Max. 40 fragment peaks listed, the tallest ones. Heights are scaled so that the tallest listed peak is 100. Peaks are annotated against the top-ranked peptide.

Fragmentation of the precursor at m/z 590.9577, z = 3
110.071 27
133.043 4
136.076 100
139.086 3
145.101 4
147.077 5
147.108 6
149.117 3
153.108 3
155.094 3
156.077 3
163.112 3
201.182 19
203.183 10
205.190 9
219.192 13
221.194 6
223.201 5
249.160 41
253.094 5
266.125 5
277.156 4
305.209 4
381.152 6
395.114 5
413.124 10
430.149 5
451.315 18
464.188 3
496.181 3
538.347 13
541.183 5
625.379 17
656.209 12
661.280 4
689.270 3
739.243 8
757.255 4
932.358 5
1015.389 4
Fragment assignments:
y1	451.32
y2	538.35
y3	625.38
b2	277.16
b5	689.27
b7	932.36
b8-18	1015.39
a2	249.16
int DH	253.09
int HQ	266.13
int DHQ	381.15
int C(+57.02)DH	413.12
int DHQD	496.18
int C(+57.02)DHQ	541.18
imm H	110.07
imm C(cam)	133.04
imm Y	136.08
intact tag	305.21
Best candidate: YIC(+57.02)DHQDTLSSK(+304.21) [secure]
Modified residues: carbamidomethylation on C3 and an iTRAQ 8-plex tag on K12 | Theoretical neutral mass: 1769.8561 Da | Share of listed intensity explained: 67% | Cleavages seen: 6 of 11 | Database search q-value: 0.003

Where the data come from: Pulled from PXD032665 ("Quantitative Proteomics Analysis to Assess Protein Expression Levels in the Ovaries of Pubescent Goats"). Origin (species): Capra hircus. Sample details: strain: Anhui white goat; material: ovary; itraq mix: prepubertal and pubertal ovaries. Enzyme: trypsin. MS instrument: Q Exactive HF.